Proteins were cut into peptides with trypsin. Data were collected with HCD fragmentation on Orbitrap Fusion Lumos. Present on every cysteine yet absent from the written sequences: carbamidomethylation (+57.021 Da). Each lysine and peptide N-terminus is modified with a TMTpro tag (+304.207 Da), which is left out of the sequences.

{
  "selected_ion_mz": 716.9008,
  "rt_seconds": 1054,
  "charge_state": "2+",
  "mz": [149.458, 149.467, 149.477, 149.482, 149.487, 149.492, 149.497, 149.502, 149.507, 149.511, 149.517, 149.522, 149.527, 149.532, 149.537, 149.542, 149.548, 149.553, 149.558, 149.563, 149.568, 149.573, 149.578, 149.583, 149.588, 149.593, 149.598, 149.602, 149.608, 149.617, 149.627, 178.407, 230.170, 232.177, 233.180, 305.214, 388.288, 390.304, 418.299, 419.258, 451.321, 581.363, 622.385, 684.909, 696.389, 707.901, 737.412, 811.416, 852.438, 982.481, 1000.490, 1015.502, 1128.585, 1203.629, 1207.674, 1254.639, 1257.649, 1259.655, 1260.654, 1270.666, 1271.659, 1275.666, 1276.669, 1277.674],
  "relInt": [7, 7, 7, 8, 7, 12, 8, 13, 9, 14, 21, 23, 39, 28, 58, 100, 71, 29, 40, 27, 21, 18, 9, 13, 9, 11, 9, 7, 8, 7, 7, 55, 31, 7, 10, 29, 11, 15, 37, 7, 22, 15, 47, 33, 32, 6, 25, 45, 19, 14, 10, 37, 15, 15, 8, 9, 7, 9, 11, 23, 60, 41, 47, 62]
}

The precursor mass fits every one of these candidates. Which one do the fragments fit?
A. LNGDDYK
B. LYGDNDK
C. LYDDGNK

C: LYDDGNK. Ion matches (b and y): 4 for A, 6 for B and 10 for C.

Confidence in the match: 0.98
Peak assignments: tag ion at 305.214, a(1) at 390.304, b(1) at 418.299, y(1) at 451.321, b(2) at 581.363, y(3) at 622.385, b(3) at 696.389, parent-H2O(2+) at 707.901, y(4) at 737.412, b(4) at 811.416, y(5) at 852.438, b(6) at 982.481, y(6) at 1015.502